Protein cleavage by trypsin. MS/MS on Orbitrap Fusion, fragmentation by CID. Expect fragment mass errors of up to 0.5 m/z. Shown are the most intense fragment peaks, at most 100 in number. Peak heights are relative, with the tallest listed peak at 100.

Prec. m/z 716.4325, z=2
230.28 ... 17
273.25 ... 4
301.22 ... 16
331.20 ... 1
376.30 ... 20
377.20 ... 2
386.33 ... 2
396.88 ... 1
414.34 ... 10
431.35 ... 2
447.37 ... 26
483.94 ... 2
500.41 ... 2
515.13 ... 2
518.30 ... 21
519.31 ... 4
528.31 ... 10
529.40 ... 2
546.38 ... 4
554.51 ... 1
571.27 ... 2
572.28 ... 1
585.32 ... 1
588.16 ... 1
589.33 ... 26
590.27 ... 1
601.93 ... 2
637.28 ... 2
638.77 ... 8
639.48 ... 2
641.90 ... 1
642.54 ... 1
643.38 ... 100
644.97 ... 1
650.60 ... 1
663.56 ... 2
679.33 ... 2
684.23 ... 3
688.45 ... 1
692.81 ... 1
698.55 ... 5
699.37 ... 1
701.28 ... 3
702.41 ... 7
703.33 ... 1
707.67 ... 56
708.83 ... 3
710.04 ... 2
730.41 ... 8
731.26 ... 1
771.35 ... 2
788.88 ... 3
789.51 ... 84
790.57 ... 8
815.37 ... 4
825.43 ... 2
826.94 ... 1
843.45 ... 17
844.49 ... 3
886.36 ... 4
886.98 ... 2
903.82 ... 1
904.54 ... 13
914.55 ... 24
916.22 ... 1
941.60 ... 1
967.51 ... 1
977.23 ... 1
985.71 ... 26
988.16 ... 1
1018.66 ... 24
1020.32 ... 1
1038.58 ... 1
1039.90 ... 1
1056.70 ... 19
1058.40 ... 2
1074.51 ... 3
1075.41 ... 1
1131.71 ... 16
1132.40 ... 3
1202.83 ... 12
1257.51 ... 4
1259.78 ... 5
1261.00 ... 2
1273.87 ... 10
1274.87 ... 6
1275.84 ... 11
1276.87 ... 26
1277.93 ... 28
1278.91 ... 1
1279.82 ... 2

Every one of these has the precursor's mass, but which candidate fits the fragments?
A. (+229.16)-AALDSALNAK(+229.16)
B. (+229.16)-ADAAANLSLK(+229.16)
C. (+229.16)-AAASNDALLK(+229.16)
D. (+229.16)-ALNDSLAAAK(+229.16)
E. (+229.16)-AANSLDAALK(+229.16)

D. How many b and y ions does each candidate match? 6 for A, 4 for B, 5 for C, 18 for D and 4 for E.

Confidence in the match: 0.99
Identified fragments: 376.30: y1, 447.37: y2, 518.30: y3, 589.33: y4, 789.51: y6, 904.54: y7, 1018.66: y8, 1131.71: y9, 301.22: b1, 414.34: b2, 528.31: b3, 643.38: b4, 730.41: b5, 843.45: b6, 914.55: b7, 985.71: b8, 1056.70: b9, 825.43: b6-H2O, 273.25: a1, 707.67: parent-H2O++, 377.20: y1 M+1, 519.31: y3 M+1, 529.40: b3 M+1, 590.27: y4 M+1, 731.26: b5 M+1, 790.57: y6 M+1, 844.49: b6 M+1